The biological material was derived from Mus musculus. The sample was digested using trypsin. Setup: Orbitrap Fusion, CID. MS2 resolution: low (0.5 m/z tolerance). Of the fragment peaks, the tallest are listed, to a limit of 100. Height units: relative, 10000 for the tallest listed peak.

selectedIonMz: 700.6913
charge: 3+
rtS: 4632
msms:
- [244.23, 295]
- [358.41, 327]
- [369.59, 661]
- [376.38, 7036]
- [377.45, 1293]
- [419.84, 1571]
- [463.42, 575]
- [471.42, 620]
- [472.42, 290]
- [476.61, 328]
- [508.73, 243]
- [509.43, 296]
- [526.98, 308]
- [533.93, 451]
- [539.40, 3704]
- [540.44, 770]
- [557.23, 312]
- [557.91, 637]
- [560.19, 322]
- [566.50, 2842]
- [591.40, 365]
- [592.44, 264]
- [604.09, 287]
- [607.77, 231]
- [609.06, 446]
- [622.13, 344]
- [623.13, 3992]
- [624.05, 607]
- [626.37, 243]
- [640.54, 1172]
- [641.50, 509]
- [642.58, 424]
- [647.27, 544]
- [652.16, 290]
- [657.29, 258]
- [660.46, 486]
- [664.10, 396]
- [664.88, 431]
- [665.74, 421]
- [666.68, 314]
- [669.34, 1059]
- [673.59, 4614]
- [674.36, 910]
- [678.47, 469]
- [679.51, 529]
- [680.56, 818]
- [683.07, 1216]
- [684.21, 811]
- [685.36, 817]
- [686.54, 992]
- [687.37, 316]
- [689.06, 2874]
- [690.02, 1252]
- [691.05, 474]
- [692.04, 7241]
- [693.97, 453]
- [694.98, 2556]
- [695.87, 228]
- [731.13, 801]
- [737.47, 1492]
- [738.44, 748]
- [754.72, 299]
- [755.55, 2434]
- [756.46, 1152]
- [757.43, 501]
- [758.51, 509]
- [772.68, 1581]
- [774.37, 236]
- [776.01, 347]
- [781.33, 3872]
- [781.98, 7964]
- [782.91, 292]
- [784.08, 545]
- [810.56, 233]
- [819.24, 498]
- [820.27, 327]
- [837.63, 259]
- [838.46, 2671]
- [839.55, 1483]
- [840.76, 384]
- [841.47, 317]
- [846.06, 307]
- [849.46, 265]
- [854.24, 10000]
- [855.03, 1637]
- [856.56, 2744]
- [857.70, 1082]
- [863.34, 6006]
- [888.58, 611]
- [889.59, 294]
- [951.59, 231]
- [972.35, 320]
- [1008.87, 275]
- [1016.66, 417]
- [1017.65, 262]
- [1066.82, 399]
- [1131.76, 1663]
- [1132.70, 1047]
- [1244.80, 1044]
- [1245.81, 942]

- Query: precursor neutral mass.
  Using (m/z − 1.00728) × 3, the mass is 2099.052 Da.

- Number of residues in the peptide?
  A total of 15 residues.

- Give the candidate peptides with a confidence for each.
  [TMT6plex]-QIGGDGMQDITDTYK[TMT6plex], high, 99%

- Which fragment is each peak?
  y1+ 376.38, y2+ 539.40, y3+ 640.54, y4+ 755.55, y5+ 856.56, y11++ 758.51, b2+ 471.42, b7+ 888.58, b8+ 1016.66, b9+ 1131.76, b9++ 566.50, b10+ 1244.80, b10++ 623.13, b11++ 673.59, b12++ 731.13, b13++ 781.33, b14++ 863.34, y4-H2O+ 737.47, y5-H2O+ 838.46, y10-H2O++ 692.04, b13-H2O++ 772.68, b14-H2O++ 854.24, parent-H2O+++ 694.98, y1+ isotope 377.45, y2+ isotope 540.44, y3+ isotope 641.50, y4-H2O+ isotope 738.44, y4+ isotope 756.46, y5+ isotope 857.70, b7+ isotope 889.59, b8+ isotope 1017.65, b9+ isotope 1132.70, b10+ isotope 1245.81

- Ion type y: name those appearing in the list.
  y1, y2, y3, y4, y5 and y11.

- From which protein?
  Coagulation factor XIII A chain (F13a1, Q8BH61), residues 469 to 483.

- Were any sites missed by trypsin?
  Zero missed sites.